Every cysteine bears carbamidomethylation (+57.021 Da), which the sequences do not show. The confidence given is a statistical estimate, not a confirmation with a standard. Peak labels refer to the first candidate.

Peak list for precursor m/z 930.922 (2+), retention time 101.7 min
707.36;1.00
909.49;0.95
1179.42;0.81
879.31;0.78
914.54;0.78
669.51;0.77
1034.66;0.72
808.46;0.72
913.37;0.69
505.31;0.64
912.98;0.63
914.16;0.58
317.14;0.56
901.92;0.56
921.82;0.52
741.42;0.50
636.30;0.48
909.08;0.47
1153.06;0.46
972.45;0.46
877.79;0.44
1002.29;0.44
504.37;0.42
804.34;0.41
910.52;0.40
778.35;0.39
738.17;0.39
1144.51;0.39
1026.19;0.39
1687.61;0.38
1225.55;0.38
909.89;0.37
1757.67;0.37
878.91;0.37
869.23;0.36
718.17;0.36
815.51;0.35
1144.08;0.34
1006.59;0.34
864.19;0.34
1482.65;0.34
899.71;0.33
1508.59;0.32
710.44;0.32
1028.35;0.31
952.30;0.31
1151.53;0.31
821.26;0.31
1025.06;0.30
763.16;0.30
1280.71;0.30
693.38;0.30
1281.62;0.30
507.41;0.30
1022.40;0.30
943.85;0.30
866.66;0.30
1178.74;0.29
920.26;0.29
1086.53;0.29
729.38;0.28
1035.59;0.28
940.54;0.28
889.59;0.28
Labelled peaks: 317.14 -> y3; 505.31 -> y5; 636.30 -> y6; 707.36 -> y7; 808.46 -> y8; 909.49 -> y9; 921.82 -> p-H2O 2+; 952.30 -> b8; 1022.40 -> y10; 1151.53 -> y11; 1225.55 -> b11; 1280.71 -> y12; 1281.62 -> y12 iso1; 1482.65 -> y14
Likeliest peptide: YSQMAEEITTAMSTAAR, probability 99%
Formula: C76H125N21O29S2 | Share of listed intensity explained: 25% | Cleavages seen: 10 of 16 | Organism: Prymnesium parvum

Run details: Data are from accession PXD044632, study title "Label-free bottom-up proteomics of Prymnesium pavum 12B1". The biological material was derived from Prymnesium parvum. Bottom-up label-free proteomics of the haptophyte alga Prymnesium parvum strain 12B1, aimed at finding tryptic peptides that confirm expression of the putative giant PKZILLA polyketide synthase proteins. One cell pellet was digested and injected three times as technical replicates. Experimental condition: strain: 12B1; material: lyophilized cell pellet; extract: tryptic peptides (urea/SDS lysate). Digest: trypsin. Acquisition details: instrument Orbitrap Fusion, fragmentation CID. MS2 resolution: low (0.5 m/z tolerance).